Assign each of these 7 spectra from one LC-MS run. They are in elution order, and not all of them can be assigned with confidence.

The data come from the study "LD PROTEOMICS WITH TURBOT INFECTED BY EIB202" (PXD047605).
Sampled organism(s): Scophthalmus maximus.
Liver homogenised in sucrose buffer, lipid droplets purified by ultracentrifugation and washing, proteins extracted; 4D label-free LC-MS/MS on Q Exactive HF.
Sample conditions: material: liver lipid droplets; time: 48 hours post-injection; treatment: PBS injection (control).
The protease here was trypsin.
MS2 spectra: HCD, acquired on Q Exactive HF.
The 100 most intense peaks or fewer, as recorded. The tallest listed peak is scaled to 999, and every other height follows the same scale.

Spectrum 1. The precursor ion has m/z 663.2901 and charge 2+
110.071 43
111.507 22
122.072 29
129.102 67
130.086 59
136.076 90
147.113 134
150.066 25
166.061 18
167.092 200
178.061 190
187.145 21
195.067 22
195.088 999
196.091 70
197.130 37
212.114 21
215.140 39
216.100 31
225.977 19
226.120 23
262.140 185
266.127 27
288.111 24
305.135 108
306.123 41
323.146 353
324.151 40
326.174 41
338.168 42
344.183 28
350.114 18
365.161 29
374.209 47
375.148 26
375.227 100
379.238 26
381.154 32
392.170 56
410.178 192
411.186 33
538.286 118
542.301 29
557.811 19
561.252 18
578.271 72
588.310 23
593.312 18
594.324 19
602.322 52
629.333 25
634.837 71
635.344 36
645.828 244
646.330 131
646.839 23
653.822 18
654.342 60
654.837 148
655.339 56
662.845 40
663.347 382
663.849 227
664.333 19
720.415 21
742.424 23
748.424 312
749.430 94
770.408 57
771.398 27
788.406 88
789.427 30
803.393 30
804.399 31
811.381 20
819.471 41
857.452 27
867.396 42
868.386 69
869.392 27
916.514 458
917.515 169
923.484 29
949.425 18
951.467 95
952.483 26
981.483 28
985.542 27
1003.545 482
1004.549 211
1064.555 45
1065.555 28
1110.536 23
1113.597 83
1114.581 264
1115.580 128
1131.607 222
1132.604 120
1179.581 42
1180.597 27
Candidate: unassigned
Several fragments fit a peptide of similar m/z: GHQSPAPLYLDK/2 at m/z 663.34, with 147.11 is y(1); 195.09 is b(2); 262.14 is y(2); 323.15 is b(3); 375.23 is y(3); 410.18 is b(4); 538.29 is y(4); 578.27 is b(6); 748.42 is y(6); 788.41 is b(8); 916.51 is y(8); 951.47 is b(9); 1003.55 is y(9); 1064.56 is b(10); 1131.61 is y(10); 1179.58 is b(11)

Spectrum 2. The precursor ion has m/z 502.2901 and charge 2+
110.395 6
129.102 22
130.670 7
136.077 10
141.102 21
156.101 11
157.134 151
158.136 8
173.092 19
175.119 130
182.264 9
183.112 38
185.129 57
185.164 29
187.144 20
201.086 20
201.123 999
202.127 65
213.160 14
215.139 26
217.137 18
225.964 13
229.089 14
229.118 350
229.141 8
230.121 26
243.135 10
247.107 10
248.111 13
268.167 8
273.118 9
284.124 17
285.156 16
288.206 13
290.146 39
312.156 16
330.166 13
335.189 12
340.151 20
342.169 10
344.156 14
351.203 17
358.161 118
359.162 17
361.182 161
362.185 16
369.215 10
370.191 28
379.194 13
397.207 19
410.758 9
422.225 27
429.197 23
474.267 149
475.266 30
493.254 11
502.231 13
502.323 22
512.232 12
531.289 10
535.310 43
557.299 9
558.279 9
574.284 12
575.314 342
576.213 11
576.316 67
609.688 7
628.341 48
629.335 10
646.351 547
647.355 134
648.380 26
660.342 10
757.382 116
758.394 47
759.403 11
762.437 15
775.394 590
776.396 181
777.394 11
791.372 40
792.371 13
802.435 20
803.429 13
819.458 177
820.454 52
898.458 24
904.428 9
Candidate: ALGNLISSTK [90%]
Theoretical neutral mass: 1002.5710 Da | Backbone bonds with an ion: 4 of 9
Assigned peaks: 819.46 is y(8); 157.13 is a(2); 185.13 is b(2); 820.45 is y(8) iso1; 535.31 is y(5); 422.23 is y(4); 129.10 is y(1)-H2O; 802.44 is y(8)-NH3; 762.44 is y(7); 158.14 is a(2) iso1
Further peaks fit a co-eluting peptide: DLEATLADR/2 at m/z 502.25, with 175.12 is y(1); 229.12 is b(2); 290.15 is y(2); 358.16 is b(3); 361.18 is y(3); 429.20 is b(4); 474.27 is y(4); 575.31 is y(5); 646.35 is y(6); 775.39 is y(7)

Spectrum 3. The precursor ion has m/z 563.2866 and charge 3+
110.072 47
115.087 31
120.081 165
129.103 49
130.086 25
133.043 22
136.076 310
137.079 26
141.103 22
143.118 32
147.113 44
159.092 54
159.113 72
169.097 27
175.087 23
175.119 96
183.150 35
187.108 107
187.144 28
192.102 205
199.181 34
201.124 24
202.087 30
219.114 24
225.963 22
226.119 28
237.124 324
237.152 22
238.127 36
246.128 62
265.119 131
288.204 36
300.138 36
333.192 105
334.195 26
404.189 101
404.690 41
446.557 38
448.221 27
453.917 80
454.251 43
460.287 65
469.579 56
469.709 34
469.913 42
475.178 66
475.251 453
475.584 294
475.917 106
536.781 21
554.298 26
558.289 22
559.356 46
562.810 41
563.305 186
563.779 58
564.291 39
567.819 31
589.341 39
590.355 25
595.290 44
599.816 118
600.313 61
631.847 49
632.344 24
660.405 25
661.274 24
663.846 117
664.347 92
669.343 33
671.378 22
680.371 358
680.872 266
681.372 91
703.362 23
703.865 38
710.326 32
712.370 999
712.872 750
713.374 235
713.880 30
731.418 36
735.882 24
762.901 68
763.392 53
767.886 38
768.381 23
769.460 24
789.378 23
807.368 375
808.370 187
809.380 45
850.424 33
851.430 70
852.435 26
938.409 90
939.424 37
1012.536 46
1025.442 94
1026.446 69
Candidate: none found
Several fragments fit a peptide of similar m/z: VSMPDFDWK/2 at m/z 562.76, with 147.11 is y(1); 187.11 is b(2); 333.19 is y(2); 448.22 is y(3); 595.29 is y(4); 807.37 is y(6); 938.41 is y(7); 1025.44 is y(8)

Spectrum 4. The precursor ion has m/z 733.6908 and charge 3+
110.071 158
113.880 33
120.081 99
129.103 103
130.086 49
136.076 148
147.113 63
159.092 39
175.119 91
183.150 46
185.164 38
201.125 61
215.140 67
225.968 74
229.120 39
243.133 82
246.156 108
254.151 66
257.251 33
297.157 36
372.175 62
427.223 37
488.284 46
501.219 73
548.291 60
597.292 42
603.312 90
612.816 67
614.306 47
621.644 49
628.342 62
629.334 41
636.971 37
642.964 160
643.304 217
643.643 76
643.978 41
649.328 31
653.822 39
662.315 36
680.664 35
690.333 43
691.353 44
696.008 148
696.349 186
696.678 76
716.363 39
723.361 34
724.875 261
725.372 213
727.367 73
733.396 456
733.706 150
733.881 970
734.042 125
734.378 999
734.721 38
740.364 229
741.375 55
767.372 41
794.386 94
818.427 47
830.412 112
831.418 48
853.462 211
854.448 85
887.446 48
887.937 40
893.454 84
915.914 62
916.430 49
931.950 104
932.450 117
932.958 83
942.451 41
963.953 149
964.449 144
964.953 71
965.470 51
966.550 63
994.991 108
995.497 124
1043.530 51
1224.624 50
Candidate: no confident match

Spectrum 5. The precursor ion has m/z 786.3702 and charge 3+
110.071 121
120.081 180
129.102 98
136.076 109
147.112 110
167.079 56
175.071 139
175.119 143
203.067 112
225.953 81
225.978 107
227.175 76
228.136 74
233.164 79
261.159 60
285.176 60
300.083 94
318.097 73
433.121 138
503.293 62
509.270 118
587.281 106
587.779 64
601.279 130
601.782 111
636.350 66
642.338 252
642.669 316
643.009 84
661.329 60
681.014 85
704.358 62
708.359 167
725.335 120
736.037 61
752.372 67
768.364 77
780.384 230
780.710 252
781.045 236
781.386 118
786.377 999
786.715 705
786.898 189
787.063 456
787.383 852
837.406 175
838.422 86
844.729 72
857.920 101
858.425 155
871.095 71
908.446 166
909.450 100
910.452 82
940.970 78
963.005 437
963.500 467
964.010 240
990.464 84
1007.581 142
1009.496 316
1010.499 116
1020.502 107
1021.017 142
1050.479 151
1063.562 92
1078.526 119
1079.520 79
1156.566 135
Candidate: no peptide assigned

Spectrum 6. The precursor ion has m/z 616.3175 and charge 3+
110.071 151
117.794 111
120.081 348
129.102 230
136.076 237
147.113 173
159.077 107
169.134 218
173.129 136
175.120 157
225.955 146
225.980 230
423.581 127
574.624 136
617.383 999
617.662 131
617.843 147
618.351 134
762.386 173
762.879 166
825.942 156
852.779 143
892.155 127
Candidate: unassigned

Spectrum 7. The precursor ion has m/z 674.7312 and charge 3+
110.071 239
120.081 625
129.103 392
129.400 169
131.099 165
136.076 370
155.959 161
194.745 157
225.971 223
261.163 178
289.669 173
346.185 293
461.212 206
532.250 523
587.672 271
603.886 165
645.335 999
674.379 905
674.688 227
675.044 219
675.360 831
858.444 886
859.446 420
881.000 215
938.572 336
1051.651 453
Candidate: AKLSPITINLINVLADNGR [90%]
Theoretical neutral mass: 2021.1633 Da | Backbone bonds with an ion: 7 of 18
Assigned peaks: 645.34 is y(6); 858.44 is y(8); 532.25 is y(5); 1051.65 is b(10); 859.45 is y(8) iso1; 938.57 is b(9); 346.19 is y(3); 461.21 is y(4)